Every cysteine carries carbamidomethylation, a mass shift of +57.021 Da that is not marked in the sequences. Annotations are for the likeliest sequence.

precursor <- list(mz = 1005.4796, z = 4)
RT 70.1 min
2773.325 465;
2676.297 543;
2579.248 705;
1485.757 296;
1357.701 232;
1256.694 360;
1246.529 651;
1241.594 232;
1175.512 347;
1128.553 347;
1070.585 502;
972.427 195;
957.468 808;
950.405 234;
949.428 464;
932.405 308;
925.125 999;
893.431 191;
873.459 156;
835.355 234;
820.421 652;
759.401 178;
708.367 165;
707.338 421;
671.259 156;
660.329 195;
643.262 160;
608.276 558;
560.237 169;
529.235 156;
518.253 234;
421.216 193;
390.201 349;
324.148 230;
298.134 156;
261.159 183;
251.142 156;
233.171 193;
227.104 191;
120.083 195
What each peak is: y5 = 608.276; y6 +V = 707.338; y7 +L = 820.421; y9 +LH = 1070.585; y11 +SV = 1256.694; y12 +T = 1357.701; y13 +Q = 1485.757; y19++ = 1128.553; y21++ +PE = 1241.594; y22 +P = 2579.248; y23 +P = 2676.297; y24 +P = 2773.325; y24+++ = 925.125; b2 +FI = 261.159; b3 +E = 390.201; b7 = 949.428; b9 +PE = 1175.512; b7-NH3 = 932.405; PE internal = 227.104; imm. F = 120.083
Leading candidate: FIEWMQNPEAPPPPEPTWEEQQTSVLHLVGDNFR, probability 0.90
Modified residues: none
Chemical formula: C183H264N46O55S
Theoretical neutral mass: 4017.8996 Da
Backbone bonds with an ion: 16 of 33
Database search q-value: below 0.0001
Observed mass: 4017.889 Da
Order not shown by the fragments: F1-I2, W4-N7, P8-E9, P14-E15, P16-Q21, S24-V25, L26-H27, G30-R34

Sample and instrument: Proteins were subjected to digestion with trypsin.